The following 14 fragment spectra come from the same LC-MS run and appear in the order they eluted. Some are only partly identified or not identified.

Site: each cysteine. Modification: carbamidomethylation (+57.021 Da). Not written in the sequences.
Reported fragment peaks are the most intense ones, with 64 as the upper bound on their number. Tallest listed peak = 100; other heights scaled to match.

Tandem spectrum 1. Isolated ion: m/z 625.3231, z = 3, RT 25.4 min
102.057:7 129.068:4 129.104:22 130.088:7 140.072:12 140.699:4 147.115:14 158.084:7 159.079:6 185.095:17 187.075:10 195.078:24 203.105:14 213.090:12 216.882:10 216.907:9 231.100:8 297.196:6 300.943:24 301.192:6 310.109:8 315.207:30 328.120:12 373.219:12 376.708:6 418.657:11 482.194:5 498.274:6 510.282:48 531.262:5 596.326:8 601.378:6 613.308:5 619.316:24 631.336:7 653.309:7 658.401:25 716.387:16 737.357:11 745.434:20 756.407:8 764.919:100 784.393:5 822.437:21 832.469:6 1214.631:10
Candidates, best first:
  ETDPGIRGDTSSGGTKPAK - 99%
Bond coverage: 10 of 18
Stretches of unproven order: E1-T2, G5-I6, R7-T10, G14-K16, P17-A18
Fragment ions: 764.919 y16++, 510.282 y16+++, 315.207 y3, 658.401 y7, 619.316 parent-H2O+++, 129.104 y1-H2O, 822.437 y17++, 745.434 y8, 716.387 y15++, 147.115 y1, 203.105 a2, 373.219 y8++, 213.090 b2-H2O, 328.120 b3-H2O, 756.407 y16-NH3++, 231.100 b2, 596.326 int(PGIRGD), 102.057 a1, 130.088 y1-NH3, 631.336 y13++, 301.192 y6++, 297.196 y3-H2O, 832.469 y9, 601.378 y6, 159.079 int(GT), 482.194 b5-H2O

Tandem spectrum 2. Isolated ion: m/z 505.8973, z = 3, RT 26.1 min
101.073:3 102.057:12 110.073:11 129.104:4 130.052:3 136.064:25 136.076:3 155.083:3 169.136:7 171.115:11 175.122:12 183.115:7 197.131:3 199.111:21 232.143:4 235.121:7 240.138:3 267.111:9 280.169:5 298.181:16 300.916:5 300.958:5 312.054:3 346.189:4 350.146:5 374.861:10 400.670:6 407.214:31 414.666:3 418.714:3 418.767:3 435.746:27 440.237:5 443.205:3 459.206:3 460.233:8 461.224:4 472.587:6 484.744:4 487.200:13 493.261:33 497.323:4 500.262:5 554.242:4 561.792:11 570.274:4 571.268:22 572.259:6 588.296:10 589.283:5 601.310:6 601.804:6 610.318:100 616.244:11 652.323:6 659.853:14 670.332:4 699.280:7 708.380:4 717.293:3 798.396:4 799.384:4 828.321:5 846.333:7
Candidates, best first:
  HEGYETEVQ(-nh3)NNGR - 35%
Fragment ions: 571.268 y5, 487.200 b4, 102.057 Imm-E, 175.122 y1, 616.244 b5, 110.073 Imm-H, 267.111 b2, 460.233 y4, 846.333 b7, 699.280 b6-H2O, 828.321 b7-H2O, 350.146 b6-H2O++, 799.384 y7, 346.189 y3, 670.332 y6, 232.143 y2, 554.242 y5-NH3, 136.076 Imm-Y, 414.666 b7-H2O++, 459.206 a4, 443.205 y4-NH3, 717.293 b6

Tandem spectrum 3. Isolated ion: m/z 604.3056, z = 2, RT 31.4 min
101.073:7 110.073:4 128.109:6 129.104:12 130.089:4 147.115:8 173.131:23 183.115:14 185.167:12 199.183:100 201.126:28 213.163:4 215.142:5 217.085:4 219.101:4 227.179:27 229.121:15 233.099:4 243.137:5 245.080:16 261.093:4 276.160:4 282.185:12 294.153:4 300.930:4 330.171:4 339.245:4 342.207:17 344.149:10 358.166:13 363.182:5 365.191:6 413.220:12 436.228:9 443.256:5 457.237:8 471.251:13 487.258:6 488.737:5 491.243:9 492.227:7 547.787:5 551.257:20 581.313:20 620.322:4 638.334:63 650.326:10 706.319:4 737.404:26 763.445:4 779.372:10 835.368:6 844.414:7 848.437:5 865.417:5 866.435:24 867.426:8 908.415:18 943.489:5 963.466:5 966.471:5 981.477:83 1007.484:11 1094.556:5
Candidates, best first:
  VTVEEVN(deam)AAM(ox)K - 99%
Bond coverage: 9 of 10
Stretches of unproven order: V1-T2
Fragment ions: 201.126 b2, 173.131 a2, 551.257 y5, 908.415 y8, 183.115 b2-H2O, 358.166 int(VEE), 282.185 b3-H2O, 129.104 y1-H2O, 1007.484 y9, 344.149 int(EVN(deam)), 779.372 y7, 650.326 y6, 436.228 y4, 147.115 y1, 457.237 int(VEEV), 844.414 y8-CH4SO, 487.258 y5-CH4SO, 365.191 y3, 943.489 y9-CH4SO, 294.153 y2, 130.089 y1-NH3, 330.171 int(TVE)

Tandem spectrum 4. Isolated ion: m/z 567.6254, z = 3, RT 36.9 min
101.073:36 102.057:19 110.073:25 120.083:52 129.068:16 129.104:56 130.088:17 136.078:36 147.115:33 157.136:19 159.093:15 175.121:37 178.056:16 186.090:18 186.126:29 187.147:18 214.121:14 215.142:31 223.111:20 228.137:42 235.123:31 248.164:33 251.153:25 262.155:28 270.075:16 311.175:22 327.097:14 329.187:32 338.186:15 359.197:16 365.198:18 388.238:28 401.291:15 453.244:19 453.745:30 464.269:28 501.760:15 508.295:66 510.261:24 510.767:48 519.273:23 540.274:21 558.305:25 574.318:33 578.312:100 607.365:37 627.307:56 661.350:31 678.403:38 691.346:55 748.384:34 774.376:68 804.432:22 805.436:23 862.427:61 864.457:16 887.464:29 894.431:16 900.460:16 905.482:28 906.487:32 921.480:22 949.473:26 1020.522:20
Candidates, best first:
  QKQNEGQLFSYETK picked at isotope +1 - 90%
Bond coverage: 6 of 13
Stretches of unproven order: Q1-Q7, Y11-E12
Fragment ions: 774.376 y6, 627.307 y5, 129.104 y1-H2O, 120.083 Imm-F, 101.073 a1, 136.078 Imm-Y, 248.164 y2, 147.115 y1, 887.464 y7, 540.274 y4, 102.057 Imm-E, 130.088 y1-NH3, 359.197 y3-H2O

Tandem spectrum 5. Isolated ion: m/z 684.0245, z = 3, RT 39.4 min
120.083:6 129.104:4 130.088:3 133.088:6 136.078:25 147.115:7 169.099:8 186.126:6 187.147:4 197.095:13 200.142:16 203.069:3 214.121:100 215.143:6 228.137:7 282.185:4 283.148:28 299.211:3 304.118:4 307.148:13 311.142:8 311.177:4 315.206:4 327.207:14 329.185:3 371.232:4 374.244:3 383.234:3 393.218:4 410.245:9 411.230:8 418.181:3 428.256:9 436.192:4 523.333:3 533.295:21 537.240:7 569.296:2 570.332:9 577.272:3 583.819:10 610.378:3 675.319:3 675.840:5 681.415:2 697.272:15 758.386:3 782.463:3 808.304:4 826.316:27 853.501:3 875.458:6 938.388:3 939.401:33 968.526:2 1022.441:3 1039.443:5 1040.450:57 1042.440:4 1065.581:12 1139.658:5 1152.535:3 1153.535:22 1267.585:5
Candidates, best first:
  LEKYFSDTPDATAHVNLK picked at isotope +1 - 99%
Bond coverage: 11 of 17
Stretches of unproven order: L1-K3, F5-D7, H14-V15, N16-L17
Fragment ions: 136.078 Imm-Y, 533.295 y10++, 1065.581 y10, 583.819 y11++, 147.115 y1, 120.083 Imm-F, 215.143 a2, 675.840 y13-H2O++, 129.104 y1-H2O, 371.232 b3, 374.244 y3, 782.463 y7, 853.501 y8, 758.386 y14++, 130.088 y1-NH3, 610.378 y5, 968.526 y9, 681.415 y6

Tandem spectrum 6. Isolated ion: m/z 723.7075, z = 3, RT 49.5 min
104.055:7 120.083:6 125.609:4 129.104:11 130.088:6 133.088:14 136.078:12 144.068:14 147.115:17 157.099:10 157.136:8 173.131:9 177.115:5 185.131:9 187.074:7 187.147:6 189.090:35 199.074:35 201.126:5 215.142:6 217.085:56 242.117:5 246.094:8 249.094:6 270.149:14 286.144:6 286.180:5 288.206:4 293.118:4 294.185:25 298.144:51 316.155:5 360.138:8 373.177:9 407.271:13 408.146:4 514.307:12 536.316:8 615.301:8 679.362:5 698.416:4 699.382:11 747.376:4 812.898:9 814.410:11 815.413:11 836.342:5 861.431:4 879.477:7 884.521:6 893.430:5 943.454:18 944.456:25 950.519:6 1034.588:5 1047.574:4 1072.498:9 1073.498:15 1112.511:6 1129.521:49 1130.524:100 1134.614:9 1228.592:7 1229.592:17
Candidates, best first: unassigned

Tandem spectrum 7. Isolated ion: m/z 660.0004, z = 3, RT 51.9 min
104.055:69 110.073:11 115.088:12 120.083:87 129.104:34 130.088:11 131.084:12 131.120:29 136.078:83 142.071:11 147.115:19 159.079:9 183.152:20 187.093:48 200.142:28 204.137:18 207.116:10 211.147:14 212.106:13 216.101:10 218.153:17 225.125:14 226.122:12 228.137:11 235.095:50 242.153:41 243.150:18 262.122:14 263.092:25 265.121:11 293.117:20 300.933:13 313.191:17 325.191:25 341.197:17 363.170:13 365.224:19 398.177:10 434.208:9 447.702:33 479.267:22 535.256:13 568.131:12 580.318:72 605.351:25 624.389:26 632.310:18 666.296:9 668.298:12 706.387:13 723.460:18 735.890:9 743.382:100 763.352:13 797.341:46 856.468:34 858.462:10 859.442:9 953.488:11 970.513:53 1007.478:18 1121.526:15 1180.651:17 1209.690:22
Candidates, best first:
  MMNKYEPLNLYTNFAK picked at isotope +1 - 99%
Bond coverage: 12 of 15
Stretches of unproven order: N3-Y5
Fragment ions: 743.382 y6, 120.083 Imm-F, 136.078 Imm-Y, 580.318 y5, 104.055 Imm-M, 970.513 y8, 235.095 a2, 797.341 b6, 856.468 y7, 129.104 y1-H2O, 447.702 b7++, 200.142 y2-H2O, 325.191 int(PLN), 263.092 b2, 479.267 y4, 183.152 int(PL-CO), 293.117 int(YE), 147.115 y1, 365.224 y3, 243.150 int(NK), 1007.478 b8, 1180.651 y10, 218.153 y2, 1121.526 b9, 262.122 int(NF), 211.147 int(PL), 535.256 int(NKYE), 363.170 int(TNF), 668.298 b5, 953.488 y8-NH3, 228.137 int(LN), 265.121 int(YT), 130.088 y1-NH3, 216.101 int(TN), 434.208 int(TNFA)

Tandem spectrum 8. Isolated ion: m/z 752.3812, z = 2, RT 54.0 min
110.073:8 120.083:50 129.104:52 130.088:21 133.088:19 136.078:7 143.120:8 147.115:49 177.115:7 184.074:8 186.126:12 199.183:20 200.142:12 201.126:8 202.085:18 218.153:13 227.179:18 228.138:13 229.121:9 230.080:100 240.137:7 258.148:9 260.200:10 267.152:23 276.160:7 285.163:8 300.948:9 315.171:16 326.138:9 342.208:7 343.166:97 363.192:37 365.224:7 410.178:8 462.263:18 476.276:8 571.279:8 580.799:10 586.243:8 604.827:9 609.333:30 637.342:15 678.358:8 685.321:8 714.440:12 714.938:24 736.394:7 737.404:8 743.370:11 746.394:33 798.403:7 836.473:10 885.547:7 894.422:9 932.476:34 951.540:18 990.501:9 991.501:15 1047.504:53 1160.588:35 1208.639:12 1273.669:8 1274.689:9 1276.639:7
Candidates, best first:
  NDLLDWHFVSEK picked at isotope +1 - 99%
Bond coverage: 10 of 11
Stretches of unproven order: N1-D2
Fragment ions: 230.080 b2, 343.166 b3, 1047.504 y8, 129.104 y1-H2O, 120.083 Imm-F, 147.115 y1, 363.192 y3, 1160.588 y9, 932.476 y7, 746.394 y6, 609.333 y5, 130.088 y1-NH3, 199.183 int(LL-CO), 202.085 a2, 227.179 int(LL), 462.263 y4, 315.171 a3, 637.342 y10++, 743.370 parent-NH3++, 580.799 y9++, 894.422 b7, 326.138 b3-NH3, 258.148 y2-H2O, 229.121 int(DL), 110.073 Imm-H, 1273.669 y10, 571.279 b5, 201.126 int(DL-CO), 342.208 int(DLL), 276.160 y2

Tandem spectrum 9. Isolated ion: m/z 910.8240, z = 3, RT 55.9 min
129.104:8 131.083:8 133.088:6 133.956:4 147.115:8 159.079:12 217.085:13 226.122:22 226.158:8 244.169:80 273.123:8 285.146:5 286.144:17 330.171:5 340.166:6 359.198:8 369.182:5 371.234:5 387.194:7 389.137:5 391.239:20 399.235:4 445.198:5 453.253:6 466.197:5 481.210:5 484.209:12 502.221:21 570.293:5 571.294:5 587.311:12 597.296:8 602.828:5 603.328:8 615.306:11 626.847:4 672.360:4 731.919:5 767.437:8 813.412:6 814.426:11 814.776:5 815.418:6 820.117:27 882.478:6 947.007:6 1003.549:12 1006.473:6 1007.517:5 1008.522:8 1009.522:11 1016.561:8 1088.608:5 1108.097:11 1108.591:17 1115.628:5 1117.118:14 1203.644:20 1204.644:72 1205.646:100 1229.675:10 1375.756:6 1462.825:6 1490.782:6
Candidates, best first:
  SANPQGGILETEAPIHVSNVMLIDPK - 99%
Bond coverage: 15 of 25
Stretches of unproven order: S1-A2, P4-Q5, G7-I8, T11-E12, P14-I15, S18-I23
Fragment ions: 244.169 y2, 820.117 y23+++, 1108.591 y21-NH3++, 1117.118 y21++, 1003.549 y18++, 159.079 b2, 1229.675 y23++, 131.083 a2, 273.123 b3, 1016.561 y9, 226.158 y2-H2O, 359.198 y3, 767.437 y14++, 147.115 y1, 129.104 y1-H2O, 882.478 y16++, 947.007 y17++, 453.253 int(PQGGI), 340.166 int(NPQ), 1462.825 y13, 731.919 y13++, 1088.608 y20++, 1115.628 y10, 481.210 b5-NH3, 626.847 y11++, 399.235 y7-H2O++

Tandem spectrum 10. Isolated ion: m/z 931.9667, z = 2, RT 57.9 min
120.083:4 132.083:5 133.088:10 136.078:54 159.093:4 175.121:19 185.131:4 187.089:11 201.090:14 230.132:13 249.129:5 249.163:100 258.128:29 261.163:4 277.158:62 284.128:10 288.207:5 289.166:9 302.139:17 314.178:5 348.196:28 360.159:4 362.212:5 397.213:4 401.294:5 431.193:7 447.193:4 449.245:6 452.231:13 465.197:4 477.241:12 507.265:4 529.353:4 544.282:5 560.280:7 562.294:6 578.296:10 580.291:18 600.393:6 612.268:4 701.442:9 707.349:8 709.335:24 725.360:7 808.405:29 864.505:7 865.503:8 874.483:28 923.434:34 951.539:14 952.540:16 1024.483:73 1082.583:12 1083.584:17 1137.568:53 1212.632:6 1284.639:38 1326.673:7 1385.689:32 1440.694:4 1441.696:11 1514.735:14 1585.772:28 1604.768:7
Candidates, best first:
  YIAETFLTDVEQYNR picked at isotope +1 - 99%
Bond coverage: 13 of 14
Stretches of unproven order: Y1-I2
Fragment ions: 249.163 a2, 1024.483 y8, 277.158 b2, 136.078 Imm-Y, 1137.568 y9, 1284.639 y10, 923.434 y7, 1385.689 y11, 808.405 y6, 348.196 b3, 1585.772 y13, 709.335 y5, 175.121 y1, 580.291 y4, 302.139 int(AET), 1514.735 y12, 201.090 int(AE), 452.231 y3, 477.241 b4, 284.128 int(AET-H2O), 289.166 y2, 707.349 b6-H2O, 725.360 b6, 560.280 b5-H2O, 449.245 a4, 249.129 int(TF), 362.212 int(TFL), 185.131 int(IA), 120.083 Imm-F, 261.163 int(FL)

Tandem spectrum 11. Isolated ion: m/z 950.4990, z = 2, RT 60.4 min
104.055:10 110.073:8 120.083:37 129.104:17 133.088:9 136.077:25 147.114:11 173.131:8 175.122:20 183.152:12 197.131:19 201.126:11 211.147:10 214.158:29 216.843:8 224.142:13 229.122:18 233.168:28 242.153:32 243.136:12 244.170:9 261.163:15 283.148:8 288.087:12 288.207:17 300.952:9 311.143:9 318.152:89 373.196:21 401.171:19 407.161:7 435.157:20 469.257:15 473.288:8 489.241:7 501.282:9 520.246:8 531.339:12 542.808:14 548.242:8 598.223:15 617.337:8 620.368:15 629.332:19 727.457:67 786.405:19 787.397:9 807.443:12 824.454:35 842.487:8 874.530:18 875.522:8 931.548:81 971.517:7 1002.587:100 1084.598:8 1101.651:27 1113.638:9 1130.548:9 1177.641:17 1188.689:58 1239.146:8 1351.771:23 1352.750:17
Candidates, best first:
  IDGDFYSVAGFPVSVVAR picked at isotope +1 - 99%
Bond coverage: 10 of 17
Stretches of unproven order: I1-D2, G3-D4, P12-A17
Fragment ions: 1002.587 y10, 931.548 y9, 727.457 y7, 1188.689 y12, 120.083 Imm-F, 1101.651 y11, 136.077 Imm-Y, 435.157 int(DGDF), 175.122 y1, 197.131 int(PV), 401.171 b4, 229.122 b2, 874.530 y8, 288.087 int(DGD), 201.126 a2, 311.143 int(FY), 283.148 int(FY-CO), 520.246 a5, 548.242 b5

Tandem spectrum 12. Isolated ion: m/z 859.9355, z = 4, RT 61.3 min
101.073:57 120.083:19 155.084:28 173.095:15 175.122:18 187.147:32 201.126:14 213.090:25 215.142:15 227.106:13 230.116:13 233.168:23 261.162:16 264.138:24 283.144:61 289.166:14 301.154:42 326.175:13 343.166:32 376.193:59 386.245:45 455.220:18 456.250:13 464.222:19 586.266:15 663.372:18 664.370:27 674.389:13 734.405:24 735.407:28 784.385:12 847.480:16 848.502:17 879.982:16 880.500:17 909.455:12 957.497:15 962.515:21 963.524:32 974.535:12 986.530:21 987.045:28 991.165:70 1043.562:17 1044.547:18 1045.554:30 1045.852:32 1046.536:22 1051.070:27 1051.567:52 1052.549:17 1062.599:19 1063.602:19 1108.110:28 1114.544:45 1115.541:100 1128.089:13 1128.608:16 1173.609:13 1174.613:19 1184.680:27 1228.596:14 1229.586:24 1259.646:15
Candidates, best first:
  ATQYPDIEMMDILYKDADHPLSNVIVATDR picked at isotope +2 - 90%
Bond coverage: 9 of 29
Stretches of unproven order: A1-T2, P5-M10, D11-L13, Y14-H19, P20-L21, S22-V24, I25-D29
Fragment ions: 991.165 y26+++, 283.144 b3-H2O, 101.073 Imm-Q, 301.154 b3, 155.084 b2-H2O, 1184.680 y11, 464.222 b4, 175.122 y1, 455.220 int(PDIE), 957.497 y17++, 173.095 b2, 326.175 int(PDI), 674.389 y6, 1128.089 y20++, 974.535 y9

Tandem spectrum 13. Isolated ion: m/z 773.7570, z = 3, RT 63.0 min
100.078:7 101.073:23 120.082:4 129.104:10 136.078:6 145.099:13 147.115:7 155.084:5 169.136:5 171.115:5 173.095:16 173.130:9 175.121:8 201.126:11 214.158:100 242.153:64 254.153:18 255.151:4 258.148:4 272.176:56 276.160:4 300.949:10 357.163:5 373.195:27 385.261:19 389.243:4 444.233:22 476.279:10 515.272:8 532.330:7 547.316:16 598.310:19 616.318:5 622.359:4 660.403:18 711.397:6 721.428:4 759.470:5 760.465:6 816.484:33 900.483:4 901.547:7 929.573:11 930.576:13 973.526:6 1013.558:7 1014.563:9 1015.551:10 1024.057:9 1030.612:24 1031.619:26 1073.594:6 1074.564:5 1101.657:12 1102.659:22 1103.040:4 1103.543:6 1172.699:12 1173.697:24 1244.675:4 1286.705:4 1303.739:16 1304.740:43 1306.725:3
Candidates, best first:
  ATVTFNTHTTTLEQLIASIEK picked at isotope +1 - 99%
Bond coverage: 10 of 20
Stretches of unproven order: A1-T2, F5-E13, Q14-L15
Fragment ions: 101.073 Imm-Q, 660.403 y6, 254.153 b3-H2O, 547.316 y5, 173.095 b2, 145.099 a2, 476.279 y4, 129.104 y1-H2O, 1015.551 y18-NH3++, 1024.057 y18++, 1014.563 y9-NH3 isotope, 147.115 y1, 901.547 y8, 1013.558 y9-NH3, 1073.594 y19++, 973.526 y17++, 155.084 b2-H2O, 616.318 b6-H2O, 258.148 y2-H2O, 276.160 y2, 120.082 Imm-F, 389.243 y3

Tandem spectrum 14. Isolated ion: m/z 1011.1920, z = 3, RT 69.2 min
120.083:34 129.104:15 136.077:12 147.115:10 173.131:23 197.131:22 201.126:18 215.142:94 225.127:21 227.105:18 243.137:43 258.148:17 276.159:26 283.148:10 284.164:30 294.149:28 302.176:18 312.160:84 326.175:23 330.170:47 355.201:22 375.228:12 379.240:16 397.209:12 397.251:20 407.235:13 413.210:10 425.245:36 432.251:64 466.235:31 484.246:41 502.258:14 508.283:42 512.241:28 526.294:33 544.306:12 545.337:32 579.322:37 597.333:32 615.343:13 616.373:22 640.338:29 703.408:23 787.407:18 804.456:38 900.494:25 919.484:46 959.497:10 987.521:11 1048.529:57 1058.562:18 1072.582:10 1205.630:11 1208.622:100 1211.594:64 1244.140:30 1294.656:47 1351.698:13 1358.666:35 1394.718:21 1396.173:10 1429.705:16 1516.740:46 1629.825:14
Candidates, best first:
  ELSITAPEVADKFISAFYEDTSALGVEK picked at isotope +1 - 99%
Bond coverage: 20 of 27
Stretches of unproven order: E1-L2, P7-F13
Fragment ions: 1208.622 y22++, 215.142 a2, 312.160 b3-H2O, 432.251 y4, 1211.594 y11, 1048.529 y10, 1294.656 y24++, 330.170 b3, 919.484 y9, 1516.740 y14, 243.137 b2, 804.456 y8, 425.245 b4-H2O, 1358.666 y12, 120.083 Imm-F, 526.294 b5-H2O, 545.337 y5, 597.333 b6-H2O, 1244.140 y23++, 640.338 int(PEVADK), 512.241 int(PEVAD), 276.159 y2, 703.408 y7, 326.175 int(PEV), 173.131 int(LS-CO), 616.373 y6, 225.127 b2-H2O, 1394.718 y26++, 302.176 a3, 201.126 int(LS), 227.105 int(PE), 258.148 y2-H2O, 1429.705 y13, 129.104 y1-H2O, 1629.825 y15, 615.343 b6, 136.077 Imm-Y, 544.306 b5, 375.228 y3, 147.115 y1

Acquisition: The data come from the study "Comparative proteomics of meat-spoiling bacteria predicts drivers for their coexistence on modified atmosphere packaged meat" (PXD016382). Experimental condition: material: bacterial cells; medium: meat simulation medium; time: exponential growth phase. The proteins were cleaved with trypsin. For these measurements the instrument was Q Exactive HF-X and fragmentation was done by HCD.